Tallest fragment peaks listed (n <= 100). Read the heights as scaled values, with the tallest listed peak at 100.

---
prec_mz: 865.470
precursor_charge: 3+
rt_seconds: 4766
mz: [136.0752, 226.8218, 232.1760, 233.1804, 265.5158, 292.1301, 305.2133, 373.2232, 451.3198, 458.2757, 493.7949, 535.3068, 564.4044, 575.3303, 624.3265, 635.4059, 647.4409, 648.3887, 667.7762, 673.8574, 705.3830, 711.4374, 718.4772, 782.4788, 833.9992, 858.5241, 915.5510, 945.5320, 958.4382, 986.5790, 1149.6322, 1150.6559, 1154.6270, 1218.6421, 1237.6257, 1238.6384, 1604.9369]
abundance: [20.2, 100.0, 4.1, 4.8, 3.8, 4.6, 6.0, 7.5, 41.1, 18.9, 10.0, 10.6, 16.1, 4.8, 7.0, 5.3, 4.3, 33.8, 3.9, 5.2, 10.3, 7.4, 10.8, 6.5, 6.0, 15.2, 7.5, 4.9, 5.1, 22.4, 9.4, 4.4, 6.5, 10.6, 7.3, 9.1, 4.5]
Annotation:
* 451.3198 = y1+
* 564.4044 = y2+
* 711.4374 = y3+
* 782.4788 = y4+
* 945.5320 = y5+
* 1218.6421 = y8+
* 535.3068 = b2+
* 648.3887 = b3+
* 858.5241 = b5+
* 915.5510 = b6+
* 986.5790 = b7+
* 1149.6322 = b8+
* 647.4409 = y3-CH4SO+
* 718.4772 = y4-CH4SO+
* 292.1301 = YQ internal
* 136.0752 = immonium Y
* 305.2133 = whole tag
Interpretation: (+304.21)-TELPIGAYQVSGEYAM(+15.99)IK(+304.21) - favoured; alternatively (+304.21)-TELPLGAYQVSGEYAM(+15.99)IK(+304.21) - outside chance

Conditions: The proteins were cleaved with trypsin. The data come from Orbitrap Fusion Lumos.